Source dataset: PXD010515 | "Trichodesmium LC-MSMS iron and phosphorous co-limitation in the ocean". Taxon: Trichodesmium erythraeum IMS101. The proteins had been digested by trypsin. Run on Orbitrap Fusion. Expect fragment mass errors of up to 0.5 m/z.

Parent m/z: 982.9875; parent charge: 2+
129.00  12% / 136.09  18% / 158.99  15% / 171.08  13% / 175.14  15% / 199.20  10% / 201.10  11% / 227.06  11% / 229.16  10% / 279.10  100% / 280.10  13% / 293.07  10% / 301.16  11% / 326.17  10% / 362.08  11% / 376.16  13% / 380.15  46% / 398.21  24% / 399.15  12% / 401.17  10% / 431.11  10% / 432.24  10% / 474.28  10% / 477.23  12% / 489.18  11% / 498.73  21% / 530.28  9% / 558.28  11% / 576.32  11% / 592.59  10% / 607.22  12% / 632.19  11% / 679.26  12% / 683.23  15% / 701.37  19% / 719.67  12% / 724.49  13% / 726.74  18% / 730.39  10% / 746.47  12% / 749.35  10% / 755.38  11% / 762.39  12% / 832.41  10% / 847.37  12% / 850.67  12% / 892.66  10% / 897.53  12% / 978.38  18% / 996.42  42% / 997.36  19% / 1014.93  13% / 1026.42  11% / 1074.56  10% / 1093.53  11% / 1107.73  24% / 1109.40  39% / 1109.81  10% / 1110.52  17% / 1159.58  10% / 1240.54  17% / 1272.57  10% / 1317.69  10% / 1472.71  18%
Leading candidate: ELHPVFASDIYEAITPY (prob. 99%)
Modifications: none | Formula: C93H133N19O28 | Theoretical neutral mass: 1963.9567 Da | Error: +1.9 ppm | Backbone bonds with an ion: 7 of 16 | Neutral mass: 1963.960 Da
Fragment annotation: 136.09 immonium Y; 279.10 y2; 362.08 b3-H2O or y3-H2O; 380.15 y3 or b3; 477.23 b4; 498.73 b9++; 558.28 b5-H2O; 576.32 b5; 978.38 b9-H2O; 996.42 b9; 997.36 b9 iso1; 1109.40 b10; 1272.57 b11; 1472.71 b13